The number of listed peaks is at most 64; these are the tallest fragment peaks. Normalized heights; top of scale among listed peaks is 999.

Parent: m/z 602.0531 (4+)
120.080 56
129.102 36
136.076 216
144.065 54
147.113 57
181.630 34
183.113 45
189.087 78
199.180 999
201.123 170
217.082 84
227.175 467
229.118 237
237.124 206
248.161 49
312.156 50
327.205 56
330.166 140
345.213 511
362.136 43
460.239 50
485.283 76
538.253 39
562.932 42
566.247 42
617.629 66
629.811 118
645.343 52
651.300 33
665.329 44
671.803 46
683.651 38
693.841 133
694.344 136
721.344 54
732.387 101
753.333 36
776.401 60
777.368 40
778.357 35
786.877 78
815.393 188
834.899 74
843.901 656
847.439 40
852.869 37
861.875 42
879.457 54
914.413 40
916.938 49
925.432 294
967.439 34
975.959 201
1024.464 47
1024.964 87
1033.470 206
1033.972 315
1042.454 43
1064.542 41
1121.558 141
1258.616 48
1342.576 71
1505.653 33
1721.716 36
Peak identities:
y_1 +K: 147.113
y_2 +T: 248.161
y_3 +P: 345.213
y_4 +D: 460.239
y_7 +SGK: 732.387
y_8 +F: 879.457
y_11 +GGA: 1064.542
y_12 +G: 1121.558
y_13 +H: 1258.616
y_13++: 629.811
y_14++ +A: 665.329
y_15++ +G: 693.841
y_16++ +W: 786.877
y_17++ +G: 815.393
y_18++ +G: 843.901
y_18+++: 562.932
y_19++ +Y: 925.432
y_20++ +T: 975.959
y_21++ +D: 1033.470
b_2 +II: 227.175
y_1-H2O: 129.102
y_3-H2O: 327.205
y_18-H2O++: 834.899
y_20-NH3++: 967.439
y_21-H2O++: 1024.464
y_21-NH3++: 1024.964
a_2: 199.180
int. DT-CO: 189.087
int. ID-CO: 201.123
int. DT: 217.082
int. ID: 229.118
int. IDT-H2O: 312.156
int. IDT: 330.166
immonium F: 120.080
immonium Y: 136.076
y_15++ isotope: 694.344
y_21++ isotope: 1033.972
Proposed peptide: IIIDTYGGWGAHGGGAFSGKDPTK
Est. probability: 99%
Could also be: none found
Modifications: none | Calculated mass: 2404.1812 Da | Error: +0.9 ppm | Explained intensity: 82% | Cleavages seen: 18 of 23

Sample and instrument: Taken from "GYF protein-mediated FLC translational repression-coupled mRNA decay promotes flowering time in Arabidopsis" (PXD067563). Derived from Arabidopsis thaliana. The sample: material: seedlings; time: 1 week old; genotype: wild type; treatment: GFP-Trap pull-down; extract: GFP-Trap immunoprecipitate, on-bead digest. Digestion was done with trypsin. Peptides were fragmented with HCD and the spectra were recorded on Orbitrap Eclipse.